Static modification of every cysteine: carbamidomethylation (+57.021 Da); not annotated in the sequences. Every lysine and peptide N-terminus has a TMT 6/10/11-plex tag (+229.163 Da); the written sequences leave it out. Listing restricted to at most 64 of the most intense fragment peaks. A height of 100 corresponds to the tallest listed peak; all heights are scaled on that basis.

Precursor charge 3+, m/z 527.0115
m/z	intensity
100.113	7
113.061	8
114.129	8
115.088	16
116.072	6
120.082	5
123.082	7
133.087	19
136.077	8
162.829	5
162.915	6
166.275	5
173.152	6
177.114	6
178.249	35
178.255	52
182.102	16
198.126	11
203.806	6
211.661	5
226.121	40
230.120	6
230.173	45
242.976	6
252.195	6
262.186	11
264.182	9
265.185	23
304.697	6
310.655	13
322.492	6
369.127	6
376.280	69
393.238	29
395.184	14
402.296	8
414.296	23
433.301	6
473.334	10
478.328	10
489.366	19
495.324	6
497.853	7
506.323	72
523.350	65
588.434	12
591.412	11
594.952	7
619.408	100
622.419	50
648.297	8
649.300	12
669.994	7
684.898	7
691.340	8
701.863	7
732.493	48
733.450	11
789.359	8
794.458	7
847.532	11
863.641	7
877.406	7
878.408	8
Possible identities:
#1 YIIIPQVFK [very high]
Mods: only the fixed ones
Formula: C73[13C]8H129N13[15N]2O16
Monoisotopic mass: 1577.9951 Da
Error: +11.1 ppm
Matched intensity: 54%
Bonds covered: 7 of 8
Organism: Desulfitobacterium hafniense
Measured neutral mass: 1578.013 Da
Labelled peaks:
Imm-F: 120.082
Imm-Y: 136.077
int PQ-CO: 198.126
int PQ: 226.121
intact tag: 230.173
y1: 376.280
b1: 393.238
a2: 478.328
b2: 506.323
y2: 523.350
a3: 591.412
b3: 619.408
y3: 622.419
b4: 732.493
y4-NH3: 733.450
y5: 847.532

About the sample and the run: The sample is from Desulfitobacterium hafniense DCB-2. Sample details: strain: DCB-2; material: cells; extract: OFF-Gel peptide fraction; fraction: 12. Enzymatic digestion was performed using trypsin. Fragmentation was carried out by HCD, with Orbitrap Fusion Lumos as the instrument.